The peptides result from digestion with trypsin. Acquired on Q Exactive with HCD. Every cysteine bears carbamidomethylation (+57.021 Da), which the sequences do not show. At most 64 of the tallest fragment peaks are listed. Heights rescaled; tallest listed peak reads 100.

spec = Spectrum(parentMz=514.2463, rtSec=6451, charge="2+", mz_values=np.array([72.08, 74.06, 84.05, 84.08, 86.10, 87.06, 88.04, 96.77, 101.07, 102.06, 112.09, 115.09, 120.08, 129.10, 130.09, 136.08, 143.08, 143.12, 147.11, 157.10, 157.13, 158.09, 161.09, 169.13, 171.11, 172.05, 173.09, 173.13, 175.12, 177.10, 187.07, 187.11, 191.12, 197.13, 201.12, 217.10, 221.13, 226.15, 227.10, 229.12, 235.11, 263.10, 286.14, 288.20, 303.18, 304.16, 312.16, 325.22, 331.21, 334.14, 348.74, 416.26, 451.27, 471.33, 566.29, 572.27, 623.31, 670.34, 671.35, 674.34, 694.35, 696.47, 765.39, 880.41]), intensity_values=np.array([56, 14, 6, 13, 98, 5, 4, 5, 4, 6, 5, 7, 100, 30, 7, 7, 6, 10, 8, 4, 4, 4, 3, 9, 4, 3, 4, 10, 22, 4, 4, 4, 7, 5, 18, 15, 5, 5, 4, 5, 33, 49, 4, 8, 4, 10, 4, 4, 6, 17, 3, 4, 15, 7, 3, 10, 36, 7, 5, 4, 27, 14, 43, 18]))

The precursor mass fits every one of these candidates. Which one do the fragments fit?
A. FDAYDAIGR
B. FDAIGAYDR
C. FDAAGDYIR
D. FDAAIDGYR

FDAAGDYIR, candidate C. How many b and y ions match? 7 for A, 6 for B, 10 for C and 8 for D.

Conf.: high
Fragment ions: imm F at 120.08 | imm L/I at 86.10 | b2 at 263.10 | y7 at 765.39 | y5 at 623.31 | a2 at 235.11 | y6 at 694.35 | y1 at 175.12 | y8 at 880.41 | b3 at 334.14 | y3 at 451.27 | y2 at 288.20 | imm Y at 136.08 | internal AA-CO at 115.09 | internal AA at 143.08 | imm R-NH3 at 112.09 | internal DA at 187.07 | imm D at 88.04 | y1-NH3 at 158.09 | y4 at 566.29